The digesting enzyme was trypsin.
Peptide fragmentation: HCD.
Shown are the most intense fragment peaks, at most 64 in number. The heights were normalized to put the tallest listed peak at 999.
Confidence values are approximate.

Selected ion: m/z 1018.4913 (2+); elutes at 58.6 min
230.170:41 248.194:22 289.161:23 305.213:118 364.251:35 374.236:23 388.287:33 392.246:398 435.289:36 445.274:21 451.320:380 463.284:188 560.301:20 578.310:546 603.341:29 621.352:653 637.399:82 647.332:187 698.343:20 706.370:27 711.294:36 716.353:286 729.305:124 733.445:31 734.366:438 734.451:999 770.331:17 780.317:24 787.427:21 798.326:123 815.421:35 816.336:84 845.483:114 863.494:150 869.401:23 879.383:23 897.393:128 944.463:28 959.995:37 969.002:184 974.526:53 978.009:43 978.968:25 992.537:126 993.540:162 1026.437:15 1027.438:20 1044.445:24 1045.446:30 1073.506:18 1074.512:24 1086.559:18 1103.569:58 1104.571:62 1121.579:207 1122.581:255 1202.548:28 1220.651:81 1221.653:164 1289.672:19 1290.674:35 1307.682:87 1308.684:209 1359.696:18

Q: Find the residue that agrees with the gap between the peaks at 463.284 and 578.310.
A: Subtraction gives 115.026, which matches the residue mass of aspartate (D) (115.027).

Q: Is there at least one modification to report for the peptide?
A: Affirmative: a TMTpro tag on the N-terminus, trioxidation on C4 and a TMTpro tag on K12.

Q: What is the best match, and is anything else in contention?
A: (+304.21)-SADC(+47.98)SVEEEPWK(+304.21)
ID confidence: very likely, 90%

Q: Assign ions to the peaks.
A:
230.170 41 ?
248.194 22 ?
289.161 23 ?
305.213 118 tag ion
364.251 35 a1
374.236 23 ?
388.287 33 ?
392.246 398 b1
435.289 36 a2
445.274 21 b2-18
451.320 380 y1
463.284 188 b2
560.301 20 b3-18
578.310 546 b3
603.341 29 ?
621.352 653 ?
637.399 82 y2
647.332 187 ?
698.343 20 ?
706.370 27 ?
711.294 36 b4-18
716.353 286 ?
729.305 124 b4
733.445 31 ?
734.366 438 ?
734.451 999 y3
770.331 17 ?
780.317 24 ?
787.427 21 ?
798.326 123 b5-18
815.421 35 ?
816.336 84 b5
845.483 114 y4-18
863.494 150 y4
869.401 23 ?
879.383 23 ?
897.393 128 b6-18
944.463 28 ?
959.995 37 ?
969.002 184 ?
974.526 53 y5-18
978.009 43 ?
978.968 25 ?
992.537 126 y5
993.540 162 ?
1026.437 15 b7-18
1027.438 20 b7-18 isotope
1044.445 24 b7
1045.446 30 b7 isotope
1073.506 18 ?
1074.512 24 ?
1086.559 18 ?
1103.569 58 y6-18
1104.571 62 y6-18 isotope
1121.579 207 y6
1122.581 255 y6 isotope
1202.548 28 ?
1220.651 81 y7
1221.653 164 ?
1289.672 19 y8-18
1290.674 35 ?
1307.682 87 y8
1308.684 209 ?
1359.696 18 ?

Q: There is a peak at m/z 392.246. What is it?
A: The peak at m/z 392.246 is b1: the first residue (S), charge 1+.

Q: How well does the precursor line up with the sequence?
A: theoretical_mz=1018.4923; error=-1.0 ppm.

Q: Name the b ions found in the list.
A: b1, b2, b3, b4, b5 and b7.

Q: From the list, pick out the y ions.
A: y1, y2, y3, y4, y5, y6, y7 and y8.